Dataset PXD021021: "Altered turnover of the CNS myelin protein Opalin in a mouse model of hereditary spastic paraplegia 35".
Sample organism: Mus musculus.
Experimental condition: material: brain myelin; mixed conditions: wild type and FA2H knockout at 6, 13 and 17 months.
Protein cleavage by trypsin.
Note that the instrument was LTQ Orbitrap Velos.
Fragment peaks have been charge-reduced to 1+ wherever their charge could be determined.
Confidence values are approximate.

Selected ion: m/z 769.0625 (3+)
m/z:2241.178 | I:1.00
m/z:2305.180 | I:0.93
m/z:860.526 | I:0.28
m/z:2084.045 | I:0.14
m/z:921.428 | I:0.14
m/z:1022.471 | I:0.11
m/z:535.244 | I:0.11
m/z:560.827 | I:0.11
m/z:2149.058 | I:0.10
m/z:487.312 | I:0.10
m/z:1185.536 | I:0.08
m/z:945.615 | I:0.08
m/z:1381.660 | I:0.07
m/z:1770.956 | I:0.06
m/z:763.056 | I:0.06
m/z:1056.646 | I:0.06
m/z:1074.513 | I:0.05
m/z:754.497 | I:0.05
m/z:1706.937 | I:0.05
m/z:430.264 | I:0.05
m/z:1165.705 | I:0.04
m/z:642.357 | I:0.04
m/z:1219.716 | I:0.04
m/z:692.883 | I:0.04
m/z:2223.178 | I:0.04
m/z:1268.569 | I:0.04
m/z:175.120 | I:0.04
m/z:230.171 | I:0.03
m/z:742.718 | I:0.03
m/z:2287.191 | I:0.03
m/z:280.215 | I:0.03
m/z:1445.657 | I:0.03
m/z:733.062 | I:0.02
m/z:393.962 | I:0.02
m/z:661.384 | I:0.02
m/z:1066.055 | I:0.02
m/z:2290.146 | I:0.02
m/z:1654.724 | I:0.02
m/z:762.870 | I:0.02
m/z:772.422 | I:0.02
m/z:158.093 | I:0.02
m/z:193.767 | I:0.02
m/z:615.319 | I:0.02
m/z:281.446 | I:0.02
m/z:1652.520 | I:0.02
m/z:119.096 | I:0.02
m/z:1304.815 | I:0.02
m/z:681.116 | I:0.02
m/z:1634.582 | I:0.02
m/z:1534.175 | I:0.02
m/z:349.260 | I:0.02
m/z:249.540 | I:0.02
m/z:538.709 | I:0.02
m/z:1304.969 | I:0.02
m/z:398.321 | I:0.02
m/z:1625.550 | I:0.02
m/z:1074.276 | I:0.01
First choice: [TMT6plex]-K[TMT6plex]GTDIM[Oxidation]YTGTLDC[Propionamide]WR
How sure: 99%
Close rivals: none
Modifications: a TMT 6/10/11-plex tag on the N-terminus, a TMT 6/10/11-plex tag on K1, oxidation on M6 and propionamide on C13; Formula: C95[13C]8H163N23[15N]2O30S2; Calculated monoisotopic mass: 2304.1648 Da; Precursor mass error: +0.4 ppm; Cleavages seen: 7 of 14; Protein's organism: Mus musculus; Order taken from the database: K1-D4, G9-D12, C13-W14
Peak annotations:
* 158.093 = y(1)-NH3
* 175.120 = y(1)
* 230.171 = intact tag
* 487.312 = b(5)++
* 535.244 = y(3)
* 560.827 = b(6)++
* 642.357 = b(7)++
* 692.883 = b(8)++
* 763.056 = parent-H2O+++
* 860.526 = b(4)
* 921.428 = y(7)
* 1022.471 = y(8)
* 1056.646 = b(6)-CH4SO
* 1066.055 = b(14)++
* 1185.536 = y(9)
* 1219.716 = b(7)-CH4SO
* 1268.569 = y(10)-CH4SO
* 1381.660 = y(11)-CH4SO
* 1445.657 = y(11)
* 1706.937 = b(12)-CH4SO
* 1770.956 = b(12)
* 2305.180 = parent